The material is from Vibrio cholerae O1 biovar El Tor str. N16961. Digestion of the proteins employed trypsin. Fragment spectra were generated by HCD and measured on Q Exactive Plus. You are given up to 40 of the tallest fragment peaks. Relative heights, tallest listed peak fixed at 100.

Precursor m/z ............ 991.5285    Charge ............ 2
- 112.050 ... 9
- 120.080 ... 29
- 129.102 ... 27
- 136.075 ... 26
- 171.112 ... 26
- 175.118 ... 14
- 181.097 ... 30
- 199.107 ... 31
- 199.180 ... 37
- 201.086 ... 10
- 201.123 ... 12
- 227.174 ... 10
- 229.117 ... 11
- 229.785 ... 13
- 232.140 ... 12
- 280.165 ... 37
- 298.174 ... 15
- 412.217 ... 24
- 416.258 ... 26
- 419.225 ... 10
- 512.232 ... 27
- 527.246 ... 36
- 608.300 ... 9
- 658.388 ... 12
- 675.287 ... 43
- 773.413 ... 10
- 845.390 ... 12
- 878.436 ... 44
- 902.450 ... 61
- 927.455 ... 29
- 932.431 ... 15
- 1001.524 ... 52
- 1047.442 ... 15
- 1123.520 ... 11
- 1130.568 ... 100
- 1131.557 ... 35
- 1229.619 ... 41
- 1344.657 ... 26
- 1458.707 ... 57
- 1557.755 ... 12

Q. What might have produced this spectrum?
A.
1) LIPTVNDVEVEDELALGR | 99%

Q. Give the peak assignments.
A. y1 +R 175.118, y2 +G 232.140, y4 +AL 416.258, y6 +EL 658.388, y7 +D 773.413, y8 +E 902.450, y9 +V 1001.524, y10 +E 1130.568, y11 +V 1229.619, y12 +D 1344.657, y13 +N 1458.707, y14 +V 1557.755, y16^2 +PT 878.436, b2 +LI 227.174, a2 199.180, internal LG 171.112, internal PT-H2O 181.097, internal PT 199.107, internal TV 201.123, internal VE 229.117, internal PTV-H2O 280.165, internal PTV 298.174, internal PTVN 412.217, internal PTVND 527.246

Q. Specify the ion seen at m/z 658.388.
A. That peak, m/z 658.388, is y6: the last 6 residues (ELALGR), charge 1+.

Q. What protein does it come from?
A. Hit family protein (VC_1897, Q9KQV1), residues 47 to 64.

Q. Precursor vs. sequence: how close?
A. Theoretical m/z = 991.5257, thus error = +2.9 ppm.